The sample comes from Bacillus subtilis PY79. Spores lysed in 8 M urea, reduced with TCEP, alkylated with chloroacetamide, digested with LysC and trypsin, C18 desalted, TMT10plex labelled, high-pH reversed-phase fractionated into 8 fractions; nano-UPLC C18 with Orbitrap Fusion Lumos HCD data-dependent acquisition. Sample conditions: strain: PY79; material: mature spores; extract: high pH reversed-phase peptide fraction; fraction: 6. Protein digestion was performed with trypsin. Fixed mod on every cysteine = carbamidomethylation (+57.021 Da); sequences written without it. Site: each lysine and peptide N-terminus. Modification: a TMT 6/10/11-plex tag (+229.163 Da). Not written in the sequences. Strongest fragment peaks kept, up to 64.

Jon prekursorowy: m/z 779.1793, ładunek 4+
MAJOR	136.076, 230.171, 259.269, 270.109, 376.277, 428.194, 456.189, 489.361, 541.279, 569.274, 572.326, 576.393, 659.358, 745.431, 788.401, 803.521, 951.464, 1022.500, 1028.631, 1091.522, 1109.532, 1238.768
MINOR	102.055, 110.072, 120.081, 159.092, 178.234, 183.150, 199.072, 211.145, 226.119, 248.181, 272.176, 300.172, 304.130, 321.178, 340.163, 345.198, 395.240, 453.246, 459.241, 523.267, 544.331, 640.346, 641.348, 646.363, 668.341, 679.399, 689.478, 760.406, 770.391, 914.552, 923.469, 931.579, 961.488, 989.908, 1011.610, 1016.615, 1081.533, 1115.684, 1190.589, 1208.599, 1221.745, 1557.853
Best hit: DGGLSEYASVPGDWLVPLPQNLSLK, 0.99
Modifications: only the fixed ones; Formula: C137[13C]8H227N31[15N]2O42; Monoisotopic mass: 3112.6850 Da; Precursor mass error: +1.0 ppm; Bonds covered: 17 of 24; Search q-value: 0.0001; Precursor neutral mass: 3112.688 Da; Order taken from the database: P11-V16, P17-L18
Peaks accounted for:
102.055  imm(E)
136.076  imm(Y)
159.092  imm(W)
183.150  int(PL-CO)
211.145  int(PL)
226.119  int(PQ)
230.171  cleaved tag
270.109  int(PGD)
272.176  int(WL-CO)
300.172  int(WL)
340.163  int(PQN)
345.198  b1
376.277  y1
453.246  int(LPQN)
456.189  int(PGDW)
459.241  b3
489.361  y2
544.331  a4
569.274  int(PGDWL)
572.326  b4
576.393  y3
641.348  b5-H2O
659.358  b5
668.341  int(PGDWLV)
689.478  y4
760.406  a6
770.391  b6-H2O
788.401  b6
803.521  y5
914.552  y6-NH3
923.469  a7
931.579  y6
951.464  b7
1011.610  y7-NH3
1022.500  b8
1028.631  y7
1081.533  a9
1091.522  b9-H2O
1109.532  b9
1190.589  b10-H2O
1208.599  b10
1221.745  y9-NH3
1238.768  y9